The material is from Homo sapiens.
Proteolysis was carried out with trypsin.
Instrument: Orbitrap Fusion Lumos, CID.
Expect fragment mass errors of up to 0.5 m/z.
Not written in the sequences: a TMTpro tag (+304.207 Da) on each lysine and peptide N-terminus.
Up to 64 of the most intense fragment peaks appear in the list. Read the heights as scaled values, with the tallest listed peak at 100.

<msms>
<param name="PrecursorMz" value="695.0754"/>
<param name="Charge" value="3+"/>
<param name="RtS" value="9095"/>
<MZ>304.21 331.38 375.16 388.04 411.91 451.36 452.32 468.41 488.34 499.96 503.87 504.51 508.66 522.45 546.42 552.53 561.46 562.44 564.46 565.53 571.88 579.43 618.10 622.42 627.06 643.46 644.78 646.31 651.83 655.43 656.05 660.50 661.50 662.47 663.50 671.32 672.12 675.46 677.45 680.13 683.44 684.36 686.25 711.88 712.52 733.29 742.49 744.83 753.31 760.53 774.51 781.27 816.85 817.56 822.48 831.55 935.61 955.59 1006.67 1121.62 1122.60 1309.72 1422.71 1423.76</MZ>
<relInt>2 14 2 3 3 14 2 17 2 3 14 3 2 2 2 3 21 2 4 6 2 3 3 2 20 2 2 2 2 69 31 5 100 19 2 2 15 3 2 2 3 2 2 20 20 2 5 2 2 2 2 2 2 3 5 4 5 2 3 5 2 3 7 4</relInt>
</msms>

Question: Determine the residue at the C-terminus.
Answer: Lysine, symbol K.

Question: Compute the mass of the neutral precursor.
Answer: The m/z less the proton mass (1.00728), all multiplied by 3, is 2082.204 Da.

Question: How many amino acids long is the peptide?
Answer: 13 residues in total.

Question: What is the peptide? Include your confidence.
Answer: {"LQEFLADMGLPLK": 0.99}

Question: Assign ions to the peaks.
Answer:
y_3²⁺ 331.38
y_4²⁺ 388.04
y_1 451.36
y_1 isotope 452.32
b_5²⁺ 468.41
b_6²⁺ 503.87
b_7-H2O²⁺ 552.53
b_7²⁺ 561.46
y_2 564.46
b_8²⁺ 627.06
y_3-H2O 643.46
b_9²⁺ 655.43
y_3 661.50
y_3 isotope 662.47
b_3 675.46
b_10²⁺ 711.88
y_4 774.51
b_4 822.48
y_5 831.55
b_5 935.61
b_6 1006.67
b_7 1121.62
b_7 isotope 1122.60
b_9 1309.72
b_10 1422.71
b_10 isotope 1423.76